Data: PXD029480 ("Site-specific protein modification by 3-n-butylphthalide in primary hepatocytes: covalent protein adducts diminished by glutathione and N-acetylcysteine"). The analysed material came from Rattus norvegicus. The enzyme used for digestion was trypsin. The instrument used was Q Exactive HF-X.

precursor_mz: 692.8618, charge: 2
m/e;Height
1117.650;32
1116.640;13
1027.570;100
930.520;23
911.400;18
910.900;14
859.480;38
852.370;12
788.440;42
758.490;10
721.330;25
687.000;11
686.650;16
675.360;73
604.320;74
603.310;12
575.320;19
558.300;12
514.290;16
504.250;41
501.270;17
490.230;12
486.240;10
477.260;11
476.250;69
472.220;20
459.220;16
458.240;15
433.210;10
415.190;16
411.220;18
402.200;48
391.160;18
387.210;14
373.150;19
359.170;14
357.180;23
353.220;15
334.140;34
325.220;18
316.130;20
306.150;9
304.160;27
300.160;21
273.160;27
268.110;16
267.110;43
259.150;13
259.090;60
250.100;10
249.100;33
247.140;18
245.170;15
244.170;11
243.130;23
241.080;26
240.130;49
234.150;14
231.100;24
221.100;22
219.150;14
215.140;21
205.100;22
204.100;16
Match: EEVPAAIAPFQGR
Match confidence: high, 99%
Molecular formula: C62H97N17O19 | Calculated mass: 1383.7147 Da | Explained intensity: 31% | Specificity: one end was not made by the enzyme | Order not fixed by the main ion series: P9-R13
Interpreted peaks:
* 604.320 = y5
* 675.360 = y6
* 788.440 = y7
* 859.480 = y8
* 930.520 = y9
* 1027.570 = y10
* 514.290 = y10(2+)
* 259.090 = b2
* 241.080 = b2-H2O
* 231.100 = a2
* 353.220 = internal PAAI